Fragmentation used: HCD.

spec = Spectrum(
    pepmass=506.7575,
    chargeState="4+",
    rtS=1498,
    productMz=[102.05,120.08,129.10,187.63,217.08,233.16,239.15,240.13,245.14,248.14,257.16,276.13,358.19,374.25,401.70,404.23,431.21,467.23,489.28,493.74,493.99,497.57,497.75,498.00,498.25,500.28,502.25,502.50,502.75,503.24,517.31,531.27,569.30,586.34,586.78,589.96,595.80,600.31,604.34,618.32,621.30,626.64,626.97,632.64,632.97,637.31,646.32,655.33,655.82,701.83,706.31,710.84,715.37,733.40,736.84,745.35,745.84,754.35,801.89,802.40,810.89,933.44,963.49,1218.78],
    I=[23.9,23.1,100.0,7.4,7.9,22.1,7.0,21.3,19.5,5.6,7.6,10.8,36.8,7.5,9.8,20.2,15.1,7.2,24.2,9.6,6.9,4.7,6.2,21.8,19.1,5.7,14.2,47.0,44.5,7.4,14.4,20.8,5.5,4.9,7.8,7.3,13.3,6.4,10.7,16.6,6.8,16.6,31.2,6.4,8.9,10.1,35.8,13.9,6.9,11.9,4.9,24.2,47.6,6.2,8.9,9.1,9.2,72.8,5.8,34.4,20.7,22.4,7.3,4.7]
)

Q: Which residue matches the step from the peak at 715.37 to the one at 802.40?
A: Measured gap 87.03 versus residue mass 87.03: a match to serine (S).

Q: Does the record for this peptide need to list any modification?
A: The answer is no.

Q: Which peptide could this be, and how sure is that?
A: KQFLSETEKMSPEDRAK 0.99

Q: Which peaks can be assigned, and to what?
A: 374.25 = y3; 187.63 = y3 2+; 489.28 = y4; 245.14 = y4 2+; 618.32 = y5; 715.37 = y6; 358.19 = y6 2+; 802.40 = y7; 401.70 = y7 2+; 933.44 = y8; 467.23 = y8 2+; 531.27 = y9 2+; 595.80 = y10 2+; 646.32 = y11 2+; 431.21 = y11 3+; 710.84 = y12 2+; 754.35 = y13 2+; 503.24 = y13 3+; 810.89 = y14 2+; 589.96 = y15 3+; 632.64 = y16 3+; 257.16 = b2; 404.23 = b3; 517.31 = b4; 604.34 = b5; 733.40 = b6; 963.49 = b8; 655.33 = b11 2+; 626.64 = b16 3+; 129.10 = y1-H2O; 600.31 = y5-H2O; 586.78 = y10-H2O 2+; 637.31 = y11-H2O 2+; 701.83 = y12-H2O 2+; 745.35 = y13-H2O 2+; 745.84 = y13-NH3 2+; 801.89 = y14-H2O 2+; 239.15 = b2-H2O; 240.13 = b2-NH3; 120.08 = b2-H2O 2+; 500.28 = b4-NH3; 586.34 = b5-H2O; 502.25 = precursor-H2O 4+; 502.50 = precursor-NH3 4+; 217.08 = internal SE; 248.14 = internal QF-CO; 276.13 = internal QF; 102.05 = immonium E; 502.75 = precursor-NH3 4+ isotope; 626.97 = b16 3+ isotope; 632.97 = y16 3+ isotope

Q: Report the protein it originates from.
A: Ubiquitin carboxyl-terminal hydrolase isozyme L1 (UCHL1, P09936), residues 115 to 131.

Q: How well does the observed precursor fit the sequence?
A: We calculate m/z 506.7584, so the error is -1.7 ppm.

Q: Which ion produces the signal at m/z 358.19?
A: The annotation at m/z 358.19 is y6 2+, which stands for the last 6 residues (PEDRAK), charge 2+.

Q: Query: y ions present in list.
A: y3, y4, y5, y6, y7, y8, y9, y10, y11, y12, y13, y14, y15 and y16.